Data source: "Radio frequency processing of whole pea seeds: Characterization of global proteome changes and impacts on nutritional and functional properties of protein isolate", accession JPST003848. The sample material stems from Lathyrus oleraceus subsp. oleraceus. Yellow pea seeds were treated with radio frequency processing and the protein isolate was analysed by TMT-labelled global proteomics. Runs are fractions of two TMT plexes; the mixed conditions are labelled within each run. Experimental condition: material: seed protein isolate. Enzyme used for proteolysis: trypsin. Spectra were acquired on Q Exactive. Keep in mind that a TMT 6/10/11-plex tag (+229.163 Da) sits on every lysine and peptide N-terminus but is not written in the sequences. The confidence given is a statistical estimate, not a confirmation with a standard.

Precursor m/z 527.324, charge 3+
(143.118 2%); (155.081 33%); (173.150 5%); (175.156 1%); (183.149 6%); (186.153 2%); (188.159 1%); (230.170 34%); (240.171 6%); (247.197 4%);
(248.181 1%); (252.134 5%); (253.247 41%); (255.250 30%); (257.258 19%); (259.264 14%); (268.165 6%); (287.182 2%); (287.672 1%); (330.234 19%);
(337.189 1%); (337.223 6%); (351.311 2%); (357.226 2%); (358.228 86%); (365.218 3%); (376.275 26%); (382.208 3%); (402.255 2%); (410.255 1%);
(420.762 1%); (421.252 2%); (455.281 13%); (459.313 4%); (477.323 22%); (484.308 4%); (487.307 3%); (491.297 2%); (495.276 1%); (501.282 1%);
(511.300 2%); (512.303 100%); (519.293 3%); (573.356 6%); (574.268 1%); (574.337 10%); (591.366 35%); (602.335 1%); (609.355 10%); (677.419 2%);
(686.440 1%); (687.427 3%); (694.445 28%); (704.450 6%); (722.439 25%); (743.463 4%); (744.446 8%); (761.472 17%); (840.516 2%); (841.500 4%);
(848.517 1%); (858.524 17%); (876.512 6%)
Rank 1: QPGPIPGLNTK (tentative) / QPGPLPGLNTK (tentative)
Measured neutral mass: 1578.950 Da
Explained peaks, assuming the first: {"PG internal": 155.081, "whole tag": 230.170, "PGP internal": 252.134, "GPI internal": 268.165, "y3-H2O^2+": 287.182, "y3-NH3^2+": 287.672, "a1": 330.234, "b1": 358.228, "PGPI internal": 365.218, "y1": 376.275, "PGLN internal": 382.208, "y6-H2O^2+": 420.762, "y6-NH3^2+": 421.252, "b2": 455.281, "y2-H2O": 459.313, "y2": 477.323, "a3": 484.308, "b3-NH3": 495.276, "b3": 512.303, "PGPIPG internal": 519.293, "y3-H2O": 573.356, "y3-NH3": 574.337, "y3": 591.366, "b4": 609.355, "y4-H2O": 686.440, "y4-NH3": 687.427, "a5": 694.445, "y4": 704.450, "b5": 722.439, "y5-H2O": 743.463, "y5-NH3": 744.446, "y5": 761.472, "y6-H2O": 840.516, "y6-NH3": 841.500, "a7": 848.517, "y6": 858.524, "b7": 876.512}